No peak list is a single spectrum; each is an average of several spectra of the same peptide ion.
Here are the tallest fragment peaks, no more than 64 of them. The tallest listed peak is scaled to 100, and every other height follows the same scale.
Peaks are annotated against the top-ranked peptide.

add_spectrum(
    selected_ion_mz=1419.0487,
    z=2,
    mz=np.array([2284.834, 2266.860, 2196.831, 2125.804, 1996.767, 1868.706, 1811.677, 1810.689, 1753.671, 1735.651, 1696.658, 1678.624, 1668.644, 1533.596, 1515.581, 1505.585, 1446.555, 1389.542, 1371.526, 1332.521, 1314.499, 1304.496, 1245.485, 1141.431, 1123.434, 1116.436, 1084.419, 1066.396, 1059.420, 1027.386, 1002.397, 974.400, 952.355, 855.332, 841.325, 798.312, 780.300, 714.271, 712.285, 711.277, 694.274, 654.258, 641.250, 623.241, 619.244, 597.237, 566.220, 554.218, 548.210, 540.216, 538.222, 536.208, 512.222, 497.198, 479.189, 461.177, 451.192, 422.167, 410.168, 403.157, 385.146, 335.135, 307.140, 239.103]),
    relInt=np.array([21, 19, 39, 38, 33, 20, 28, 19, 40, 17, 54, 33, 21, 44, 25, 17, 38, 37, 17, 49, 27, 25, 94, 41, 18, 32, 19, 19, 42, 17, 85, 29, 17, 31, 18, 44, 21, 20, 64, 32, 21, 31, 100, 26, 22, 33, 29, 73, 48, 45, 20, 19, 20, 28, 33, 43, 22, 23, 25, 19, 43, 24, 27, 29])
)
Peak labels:
- y2 +YG, 239.103
- y5 +GGG, 410.168
- y6 +S, 497.198
- y7 +G, 554.218
- y8 +S, 641.250
- y9 +A, 712.285
- y10 +E, 841.325
- y12 +GE, 1027.386
- y13 +G, 1084.419
- y14 +G, 1141.431
- y15 +Y, 1304.496
- y18 +GGS, 1505.585
- b6, 403.157
- b7 +H, 540.216
- b8 +G, 597.237
- b9 +G, 654.258
- b10 +G, 711.277
- b11 +S, 798.312
- b12 +G, 855.332
- b13 +F, 1002.397
- b14 +G, 1059.420
- b15 +G, 1116.436
- b16 +E, 1245.485
- b17 +S, 1332.521
- b18 +G, 1389.542
- b19 +G, 1446.555
- b20 +S, 1533.596
- b21 +Y, 1696.658
- b22 +G, 1753.671
- b23 +G, 1810.689
- b25 +GE, 1996.767
- b26 +E, 2125.804
- b27 +A, 2196.831
- y4-H2O, 335.135
- y6-H2O, 479.189
- y7-H2O, 536.208
- y8-H2O, 623.241
- y9-H2O, 694.274
- y11-H2O, 952.355
- y13-H2O, 1066.396
- y14-H2O, 1123.434
- b6-H2O, 385.146
- b11-H2O, 780.300
- b17-H2O, 1314.499
- b18-H2O, 1371.526
- b20-H2O, 1515.581
- b21-H2O, 1678.624
- b22-H2O, 1735.651
- a7, 512.222
- a13, 974.400
- a21, 1668.644
- b23 13C, 1811.677
Ranked matches:
1. GGSGGSHGGGSGFGGESGGSYGGGEEASGSGGGYG | confident, 99%
Mods: none
Elemental formula: C112H157N37O51
Calculated mass: 2836.0829 Da
Bonds covered: 25 of 34
Protein match: Keratin, type I cytoskeletal 9 (KRT9, P35527)
Location: 580-614
Protein's organism: Homo sapiens

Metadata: The analysed material came from Homo sapiens. Precursors were fragmented using HCD.